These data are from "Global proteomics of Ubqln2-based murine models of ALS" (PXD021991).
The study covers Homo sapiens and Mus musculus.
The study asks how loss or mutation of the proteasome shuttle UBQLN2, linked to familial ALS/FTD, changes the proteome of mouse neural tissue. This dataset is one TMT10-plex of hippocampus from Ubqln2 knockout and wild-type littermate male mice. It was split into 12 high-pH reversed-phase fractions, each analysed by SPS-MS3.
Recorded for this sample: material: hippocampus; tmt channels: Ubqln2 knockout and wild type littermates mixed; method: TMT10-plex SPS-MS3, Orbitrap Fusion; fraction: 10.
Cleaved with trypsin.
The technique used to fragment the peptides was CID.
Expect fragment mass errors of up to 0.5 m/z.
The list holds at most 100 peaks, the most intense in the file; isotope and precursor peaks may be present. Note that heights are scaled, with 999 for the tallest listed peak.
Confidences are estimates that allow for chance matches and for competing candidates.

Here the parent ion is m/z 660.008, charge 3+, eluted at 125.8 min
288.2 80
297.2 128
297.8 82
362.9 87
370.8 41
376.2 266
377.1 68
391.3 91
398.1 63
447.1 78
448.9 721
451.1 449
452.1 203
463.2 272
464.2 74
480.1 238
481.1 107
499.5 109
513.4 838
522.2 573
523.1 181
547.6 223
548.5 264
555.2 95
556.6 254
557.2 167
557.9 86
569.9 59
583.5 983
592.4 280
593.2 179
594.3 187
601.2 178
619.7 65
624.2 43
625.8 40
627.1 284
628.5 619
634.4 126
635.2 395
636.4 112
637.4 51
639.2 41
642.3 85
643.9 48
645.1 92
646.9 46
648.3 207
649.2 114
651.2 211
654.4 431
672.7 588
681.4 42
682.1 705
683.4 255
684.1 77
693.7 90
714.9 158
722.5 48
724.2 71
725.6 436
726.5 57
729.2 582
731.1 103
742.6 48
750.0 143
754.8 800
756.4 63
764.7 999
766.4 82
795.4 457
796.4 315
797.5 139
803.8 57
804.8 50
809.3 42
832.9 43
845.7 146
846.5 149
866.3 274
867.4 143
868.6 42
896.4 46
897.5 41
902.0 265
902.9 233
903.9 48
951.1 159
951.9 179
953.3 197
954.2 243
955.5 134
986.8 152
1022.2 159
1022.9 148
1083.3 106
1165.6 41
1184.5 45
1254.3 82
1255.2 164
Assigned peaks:
y3 +YIR 451.1
y4 +A 522.2
y5 +I 635.2
y6 +C(+57.02) 795.4
y6²⁺ 398.1
y7 +A 866.3
y8 +S 953.3
y12²⁺ 693.7
y13²⁺ +L 750.0
b2 +(+229.16)-IH 480.1
b3²⁺ +L 297.2
b4 +M 724.2
b5²⁺ +G 391.3
b6 +D 896.4
b6²⁺ 448.9
b7²⁺ +E 513.4
b8²⁺ +S 556.6
b9²⁺ +A 592.4
b10²⁺ +C(+57.02) 672.7
b11²⁺ +I 729.2
b12²⁺ +A 764.7
b13²⁺ +Y 845.7
y14-H2O²⁺ 809.3
y4+i 523.1
y5+i 636.4
y7+i 867.4
ID: (+229.16)-IHLMGDESAC(+57.02)IAYIR (confidence 99%)
Modifications: a TMT 6/10/11-plex tag on the N-terminus and carbamidomethylation on C10
Monoisotopic mass: 1977.0015 Da
Matched intensity: 40%
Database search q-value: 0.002
Precursor neutral mass: 1977.002 Da
Residues the ladder does not order: I1-H2, I14-R15